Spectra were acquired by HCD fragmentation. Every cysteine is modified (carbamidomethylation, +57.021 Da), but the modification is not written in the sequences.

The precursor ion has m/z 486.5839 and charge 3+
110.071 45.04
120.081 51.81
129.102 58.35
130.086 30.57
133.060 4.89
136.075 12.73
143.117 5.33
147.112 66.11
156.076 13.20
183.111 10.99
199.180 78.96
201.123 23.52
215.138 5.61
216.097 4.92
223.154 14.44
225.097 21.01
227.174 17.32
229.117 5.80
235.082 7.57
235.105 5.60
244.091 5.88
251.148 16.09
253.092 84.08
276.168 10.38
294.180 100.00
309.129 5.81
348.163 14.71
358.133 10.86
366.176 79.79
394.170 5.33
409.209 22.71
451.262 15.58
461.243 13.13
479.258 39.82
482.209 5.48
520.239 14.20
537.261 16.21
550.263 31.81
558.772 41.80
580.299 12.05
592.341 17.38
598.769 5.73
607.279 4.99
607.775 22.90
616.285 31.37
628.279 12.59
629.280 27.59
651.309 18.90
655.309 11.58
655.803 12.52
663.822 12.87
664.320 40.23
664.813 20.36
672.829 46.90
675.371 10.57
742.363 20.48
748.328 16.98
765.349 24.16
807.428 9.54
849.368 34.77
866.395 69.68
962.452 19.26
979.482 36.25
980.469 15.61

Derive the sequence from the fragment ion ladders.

The uncharged mass of the precursor at m/z 486.5839 (3+) is 1456.730 Da.

y ladder (C-terminus first), start = water + proton (19.018):
y1 147.112: +128.094 = K
y2 294.180: +147.068 = F
y3 409.209: +115.029 = D
y4 537.261: +128.052 = Q
y5 651.309: +114.048 = N
y6 765.349: +114.040 = N
y7 866.395: +101.046 = T
y8 979.482: +113.087 = L/I
Going from the last y ion to the whole peptide (MH+): 478.26 = a gap, left open

Stepping through the b ions from the N-terminus, beginning from a proton (1.007):
b2 227.174: +226.167 = a gap consistent with L/I + L/I
b4 479.258: +252.084 = a gap that may be D + H (this step gives no order)
b5 592.341: +113.083 = L/I
b7 807.428: +215.087 = a gap that may be N + T, or Q + S (this step gives no order)

What the steps support is <gap 226.167><gap 252.084>LTNNQDFK; they leave the rest open. Leu and Ile weigh the same, so both are written L.

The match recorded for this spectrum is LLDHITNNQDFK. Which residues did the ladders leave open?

The gap of 226.167 is LL, calculated 226.168.
The gap of 252.084 is DH, calculated 252.086.
Whole peptide: calculated 1456.731 Da, measured 1456.730.

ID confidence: 99%
Fragment matches: 110.071 immonium H, 120.081 immonium F, 129.102 y_1-H2O, 130.086 y_1-NH3, 147.112 y_1, 199.180 a_2, 201.123 LD-CO internal, 215.138 IT internal, 216.097 TN internal, 223.154 HI-CO internal, 225.097 DH-CO internal, 227.174 b_2, 229.117 LD internal, 244.091 QD internal, 251.148 HI internal, 253.092 DH internal, 276.168 y_2-H2O, 294.180 y_2, 358.133 NQD internal, 366.176 LDH internal, 409.209 y_3, 451.262 a_4, 461.243 b_8 2+, 479.258 b_4, 520.239 y_4-NH3, 537.261 y_4, 550.263 y_9-NH3 2+, 558.772 y_9 2+, 592.341 b_5, 607.279 y_10-H2O 2+, 607.775 y_10-NH3 2+, 616.285 y_10 2+, 651.309 y_5, 663.822 y_11-H2O 2+, 664.320 y_11-NH3 2+, 672.829 y_11 2+, 675.371 b_6-H2O, 748.328 y_6-NH3, 765.349 y_6, 807.428 b_7, 849.368 y_7-NH3, 866.395 y_7, 962.452 y_8-NH3, 979.482 y_8